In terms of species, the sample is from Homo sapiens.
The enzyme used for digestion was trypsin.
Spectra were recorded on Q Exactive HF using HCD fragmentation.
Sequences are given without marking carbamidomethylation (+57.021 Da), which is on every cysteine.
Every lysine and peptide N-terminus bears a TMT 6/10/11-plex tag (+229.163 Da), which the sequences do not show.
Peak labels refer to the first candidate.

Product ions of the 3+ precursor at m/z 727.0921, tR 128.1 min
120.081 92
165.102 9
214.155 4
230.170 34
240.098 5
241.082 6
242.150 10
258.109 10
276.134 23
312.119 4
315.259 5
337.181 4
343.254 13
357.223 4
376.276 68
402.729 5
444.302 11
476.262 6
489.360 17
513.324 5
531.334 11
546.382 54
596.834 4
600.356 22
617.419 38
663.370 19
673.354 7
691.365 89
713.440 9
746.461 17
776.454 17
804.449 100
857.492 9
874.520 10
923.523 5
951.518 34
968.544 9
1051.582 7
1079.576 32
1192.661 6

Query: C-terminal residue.
Lysine, K.

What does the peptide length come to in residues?
15 residues.

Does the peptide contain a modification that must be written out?
No reportable modification.

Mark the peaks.
376.28 is y1 +K; 489.36 is y2 +I; 546.38 is y3 +G; 617.42 is y4 +A; 746.46 is y5 +E; 874.52 is y6 +Q; 343.25 is b1 +I; 444.30 is b2 +T; 531.33 is b3 +S; 691.37 is b4 +C; 804.45 is b5 +I; 951.52 is b6 +F; 1079.58 is b7 +Q; 1192.66 is b8 +L; 857.49 is y6-NH3; 513.32 is b3-H2O; 673.35 is b4-H2O; 315.26 is a1; 663.37 is a4; 776.45 is a5; 923.52 is a6; 1051.58 is a7; 214.16 is internal-QL-CO; 240.10 is internal-QE-H2O; 242.15 is internal-QL; 258.11 is internal-QE; 276.13 is internal-FQ; 120.08 is Imm-F; 230.17 is cleaved tag

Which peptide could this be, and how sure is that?
ITSCIFQLLQEAGIK, 0.99